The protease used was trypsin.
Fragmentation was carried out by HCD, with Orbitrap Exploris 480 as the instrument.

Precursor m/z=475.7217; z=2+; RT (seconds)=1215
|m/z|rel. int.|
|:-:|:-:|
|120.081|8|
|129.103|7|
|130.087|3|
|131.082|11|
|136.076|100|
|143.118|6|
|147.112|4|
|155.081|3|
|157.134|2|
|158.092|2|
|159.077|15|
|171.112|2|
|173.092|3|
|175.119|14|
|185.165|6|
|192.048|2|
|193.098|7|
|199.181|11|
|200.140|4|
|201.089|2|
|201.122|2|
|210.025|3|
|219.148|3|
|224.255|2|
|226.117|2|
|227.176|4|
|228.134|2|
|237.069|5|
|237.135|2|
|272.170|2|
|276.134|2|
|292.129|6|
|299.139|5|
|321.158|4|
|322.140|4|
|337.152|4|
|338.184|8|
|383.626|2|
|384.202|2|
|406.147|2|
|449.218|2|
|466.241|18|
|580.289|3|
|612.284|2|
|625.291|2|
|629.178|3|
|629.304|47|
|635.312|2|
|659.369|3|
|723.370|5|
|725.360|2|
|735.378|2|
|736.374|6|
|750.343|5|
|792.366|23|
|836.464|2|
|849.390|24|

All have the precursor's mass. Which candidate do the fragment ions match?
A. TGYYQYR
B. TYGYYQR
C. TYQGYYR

The answer is A. Compare the matched b and y ions: 8 for A, 5 for B and 3 for C.

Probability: 99%
Assignments: y1 +R 175.119 | y2 +Y 338.184 | y3 +Q 466.241 | y4 +Y 629.304 | y5 +Y 792.366 | y6 +G 849.390 | b2 +TG 159.077 | b3 +Y 322.140 | y1-NH3 158.092 | y2-NH3 321.158 | y3-NH3 449.218 | y4-NH3 612.284 | a2 131.082 | internal YQ 292.129 | imm Y 136.076